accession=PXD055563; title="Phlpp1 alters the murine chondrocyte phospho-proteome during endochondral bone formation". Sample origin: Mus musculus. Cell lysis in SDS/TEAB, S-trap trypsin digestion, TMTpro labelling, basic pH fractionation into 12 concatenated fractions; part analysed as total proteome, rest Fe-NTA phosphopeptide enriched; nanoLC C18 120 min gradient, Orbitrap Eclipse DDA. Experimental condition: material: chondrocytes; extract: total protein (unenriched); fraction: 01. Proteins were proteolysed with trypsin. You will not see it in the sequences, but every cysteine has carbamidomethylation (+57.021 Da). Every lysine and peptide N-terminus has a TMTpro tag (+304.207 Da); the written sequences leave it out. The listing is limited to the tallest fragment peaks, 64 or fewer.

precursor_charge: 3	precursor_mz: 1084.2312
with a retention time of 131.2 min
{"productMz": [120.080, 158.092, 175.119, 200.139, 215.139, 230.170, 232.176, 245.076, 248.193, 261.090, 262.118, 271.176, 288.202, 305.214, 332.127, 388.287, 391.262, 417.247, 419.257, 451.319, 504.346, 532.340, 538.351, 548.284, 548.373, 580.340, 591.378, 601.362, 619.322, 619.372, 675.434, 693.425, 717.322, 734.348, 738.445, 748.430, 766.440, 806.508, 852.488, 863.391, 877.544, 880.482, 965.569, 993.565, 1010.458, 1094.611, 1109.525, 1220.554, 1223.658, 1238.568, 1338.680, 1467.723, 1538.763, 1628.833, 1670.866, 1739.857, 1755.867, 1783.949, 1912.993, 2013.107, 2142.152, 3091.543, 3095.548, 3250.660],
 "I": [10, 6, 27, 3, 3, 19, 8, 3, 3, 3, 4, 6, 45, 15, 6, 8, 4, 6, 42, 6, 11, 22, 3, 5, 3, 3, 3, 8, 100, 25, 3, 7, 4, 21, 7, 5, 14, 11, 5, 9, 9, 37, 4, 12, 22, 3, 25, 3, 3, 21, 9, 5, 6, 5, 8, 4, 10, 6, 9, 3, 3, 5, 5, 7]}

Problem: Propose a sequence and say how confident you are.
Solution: NLSFNITEDELKEVFEDAMEIR
Chance of being right: 99%
Not ruled out: none close

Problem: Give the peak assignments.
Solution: 120.080 (F immonium); 158.092 (y1-NH3); 175.119 (y1); 215.139 (internal IT); 245.076 (internal ED); 261.090 (internal ME); 262.118 (internal FN); 271.176 (y2-NH3); 288.202 (y2); 305.214 (intact tag); 332.127 (internal AME); 391.262 (a1); 417.247 (y3); 419.257 (b1); 504.346 (a2); 532.340 (b2); 548.284 (y4); 591.378 (a3); 601.362 (b3-H2O); 619.322 (y5); 619.372 (b3); 675.434 (internal ELK); 717.322 (y6-NH3); 734.348 (y6); 738.445 (a4); 748.430 (b4-H2O); 766.440 (b4); 852.488 (a5); 863.391 (y7); 880.482 (b5); 965.569 (a6); 993.565 (b6); 1010.458 (y8); 1094.611 (b7); 1109.525 (y9); 1220.554 (y10-H2O); 1223.658 (b8); 1238.568 (y10); 1338.680 (b9); 1467.723 (b10); 1670.866 (y11); 1783.949 (y12); 1912.993 (y13); 2013.107 (b12); 2142.152 (b13); 3250.660 (precursor)

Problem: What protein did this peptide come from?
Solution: Nucleolin (Ncl, P09405), residues 401 to 422.

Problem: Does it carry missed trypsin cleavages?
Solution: It contains 1, located after K12.

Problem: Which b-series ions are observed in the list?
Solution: b1, b2, b3, b4, b5, b6, b7, b8, b9, b10, b12 and b13.